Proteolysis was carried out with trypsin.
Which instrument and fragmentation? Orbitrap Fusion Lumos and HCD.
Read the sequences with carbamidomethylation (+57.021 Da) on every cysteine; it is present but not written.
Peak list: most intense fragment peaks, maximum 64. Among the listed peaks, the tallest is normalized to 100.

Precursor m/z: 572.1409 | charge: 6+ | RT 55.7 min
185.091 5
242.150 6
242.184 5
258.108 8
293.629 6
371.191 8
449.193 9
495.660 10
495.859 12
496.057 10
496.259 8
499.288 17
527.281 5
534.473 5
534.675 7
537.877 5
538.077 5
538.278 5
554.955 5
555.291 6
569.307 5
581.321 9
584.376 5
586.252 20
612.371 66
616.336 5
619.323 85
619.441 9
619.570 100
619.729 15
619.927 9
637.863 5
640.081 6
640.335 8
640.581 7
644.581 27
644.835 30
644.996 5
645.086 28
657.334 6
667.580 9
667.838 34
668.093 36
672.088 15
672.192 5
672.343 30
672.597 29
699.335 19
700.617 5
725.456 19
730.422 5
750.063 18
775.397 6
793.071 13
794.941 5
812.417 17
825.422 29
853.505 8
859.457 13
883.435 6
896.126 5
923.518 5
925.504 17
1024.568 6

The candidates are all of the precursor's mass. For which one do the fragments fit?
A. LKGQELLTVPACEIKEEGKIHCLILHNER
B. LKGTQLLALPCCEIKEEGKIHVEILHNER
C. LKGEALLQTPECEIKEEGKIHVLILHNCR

C, namely LKGEALLQTPECEIKEEGKIHVLILHNCR.

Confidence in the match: secure, 99%
Interpreted peaks:
612.371 → b6
825.422 → y20+++
586.252 → y4
725.456 → b7
699.335 → y5
750.063 → y18+++
499.288 → b5
812.417 → y6
925.504 → y7
793.071 → y19+++
859.457 → y14++
449.193 → y3
581.321 → y9++
258.108 → int. GEA
853.505 → b8
371.191 → int. GEAL
1024.568 → y8
293.629 → y4++
569.307 → parent-NH3^6
794.941 → y13++
923.518 → y15++
730.422 → y12++
584.376 → a6
637.863 → y10++
242.184 → b2